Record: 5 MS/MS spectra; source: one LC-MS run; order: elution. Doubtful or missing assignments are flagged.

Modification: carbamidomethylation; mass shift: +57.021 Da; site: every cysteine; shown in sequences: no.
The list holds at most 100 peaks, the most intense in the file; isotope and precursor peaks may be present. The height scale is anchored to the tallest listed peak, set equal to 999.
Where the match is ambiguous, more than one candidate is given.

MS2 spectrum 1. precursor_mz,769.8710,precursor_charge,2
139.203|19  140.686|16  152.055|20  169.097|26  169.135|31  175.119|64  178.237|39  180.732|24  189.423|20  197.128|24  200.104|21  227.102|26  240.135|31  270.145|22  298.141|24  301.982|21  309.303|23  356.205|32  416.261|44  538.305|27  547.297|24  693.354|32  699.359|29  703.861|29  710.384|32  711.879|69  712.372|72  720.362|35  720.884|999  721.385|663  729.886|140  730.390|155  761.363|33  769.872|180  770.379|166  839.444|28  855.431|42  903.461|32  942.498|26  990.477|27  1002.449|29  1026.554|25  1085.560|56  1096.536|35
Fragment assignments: [(720.884, "precursor-H3PO4^2+"), (721.385, "precursor-H3PO4^2+ M+1"), (769.872, "precursor^2+"), (770.379, "precursor^2+ M+1"), (175.119, "y1"), (1085.560, "y10-H3PO4"), (416.261, "y4"), (1096.536, "b10-H3PO4"), (761.363, "precursor-NH3^2+"), (356.205, "b3"), (903.461, "y8"), (538.305, "b5-H3PO4"), (200.104, "b2")]
Leading candidate: AQRLS[Phospho]QETEALGR - 95%
Chemical formula: C59H104N21O25P; Precursor error: +1.6 ppm; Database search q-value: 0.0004

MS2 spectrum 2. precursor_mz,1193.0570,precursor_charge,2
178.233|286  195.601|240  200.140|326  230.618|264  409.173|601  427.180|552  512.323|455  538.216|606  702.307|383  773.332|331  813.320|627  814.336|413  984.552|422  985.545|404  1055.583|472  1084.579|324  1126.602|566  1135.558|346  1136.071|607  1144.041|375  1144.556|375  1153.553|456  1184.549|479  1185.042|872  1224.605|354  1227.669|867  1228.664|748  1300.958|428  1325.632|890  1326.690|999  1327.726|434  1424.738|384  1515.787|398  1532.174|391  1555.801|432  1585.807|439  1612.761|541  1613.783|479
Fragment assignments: [(1325.632, "y13"), (1185.042, "precursor-NH3^2+ M+1"), (1227.669, "y13-H3PO4"), (1228.664, "y13-H3PO4 M+1"), (813.320, "b8-NH3"), (1126.602, "y12-H3PO4"), (427.180, "b4-NH3"), (1612.761, "y16"), (1184.549, "precursor-NH3^2+"), (1055.583, "y11-H3PO4"), (1153.553, "y11"), (512.323, "y5-H3PO4"), (1585.807, "y17-H3PO4"), (984.552, "y10-H3PO4"), (1424.738, "y14"), (702.307, "b6"), (1224.605, "y12"), (1135.558, "y11-H2O"), (773.332, "b7"), (200.140, "a2")]
Leading candidate: QVDTEEAGMVTAATASNVKAS[Phospho]PK - 90%
Chemical formula: C95H162N27O40PS; Precursor error: +2.7 ppm

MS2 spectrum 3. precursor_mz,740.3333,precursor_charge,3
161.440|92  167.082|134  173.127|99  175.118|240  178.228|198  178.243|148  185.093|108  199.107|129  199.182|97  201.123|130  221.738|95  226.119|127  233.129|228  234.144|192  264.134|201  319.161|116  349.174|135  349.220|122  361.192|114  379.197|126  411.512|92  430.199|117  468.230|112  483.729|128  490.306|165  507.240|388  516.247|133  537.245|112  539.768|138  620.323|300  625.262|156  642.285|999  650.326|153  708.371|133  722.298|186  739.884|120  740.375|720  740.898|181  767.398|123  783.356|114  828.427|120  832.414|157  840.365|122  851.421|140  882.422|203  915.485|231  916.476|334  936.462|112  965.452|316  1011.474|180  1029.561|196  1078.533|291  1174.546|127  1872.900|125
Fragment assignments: [(507.240, "y5"), (620.323, "y6"), (882.422, "y8"), (264.134, "b3-H3PO4"), (234.144, "y2"), (1011.474, "y9"), (490.306, "b5-H3PO4"), (349.174, "y3"), (167.082, "b2-H3PO4"), (1174.546, "y10"), (767.398, "y7")]
Leading candidate: S[Phospho]PPLLGSESPYEDFLSADSK - 45%; SPPLLGSES[Phospho]PYEDFLSADSK - 45%; SPPLLGS[Phospho]ESPYEDFLSADSK - 5%

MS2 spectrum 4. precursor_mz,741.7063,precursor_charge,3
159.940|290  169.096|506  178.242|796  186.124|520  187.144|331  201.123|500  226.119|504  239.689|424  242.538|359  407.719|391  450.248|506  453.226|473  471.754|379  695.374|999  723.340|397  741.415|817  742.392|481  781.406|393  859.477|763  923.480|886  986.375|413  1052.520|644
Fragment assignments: [(695.374, "y6"), (923.480, "y8"), (859.477, "b8-H3PO4"), (1052.520, "y9"), (186.124, "a2"), (450.248, "b4"), (201.123, "y4-NH3^2+")]
Leading candidate: NVVHQLS[Phospho]VTLEDLYNGITK - 85%; NVVHQLSVT[Phospho]LEDLYNGITK - 5%
Chemical formula: C95H156N25O34P; Precursor error: -0.6 ppm

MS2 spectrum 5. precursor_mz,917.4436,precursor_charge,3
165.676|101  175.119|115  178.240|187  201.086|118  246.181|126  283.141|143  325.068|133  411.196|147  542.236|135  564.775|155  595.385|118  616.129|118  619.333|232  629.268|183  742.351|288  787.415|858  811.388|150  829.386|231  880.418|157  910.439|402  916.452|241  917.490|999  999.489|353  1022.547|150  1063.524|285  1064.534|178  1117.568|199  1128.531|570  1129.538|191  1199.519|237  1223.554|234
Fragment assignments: [(787.415, "y7"), (1128.531, "b10"), (910.439, "b8-H2O"), (999.489, "b9"), (742.351, "b6"), (1063.524, "y9"), (1223.554, "y10"), (829.386, "b7"), (1129.538, "b10 M+1"), (629.268, "b5"), (1064.534, "y9 M+1"), (564.775, "b10^2+"), (411.196, "int. PANQ"), (283.141, "int. PAN"), (542.236, "int. PANQM"), (246.181, "y2"), (201.086, "int. AE")]
Leading candidate: AYHEQLSVAEITNACFEPANQMVK - 90%
Chemical formula: C119H184N32O39S2; Precursor error: +9.1 ppm; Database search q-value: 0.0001

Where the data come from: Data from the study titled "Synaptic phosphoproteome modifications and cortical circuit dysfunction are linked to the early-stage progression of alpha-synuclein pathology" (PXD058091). The sample was sourced from Mus musculus. Recorded for this sample: strain: C57; material: sensorimotor cortex homogenate; treatment: alpha-synuclein preformed fibrils; time: 3 months post-injection; extract: phosphopeptide enrichment (PolyMAC). The digesting enzyme was trypsin. Run on Orbitrap Fusion Lumos, fragmented with HCD.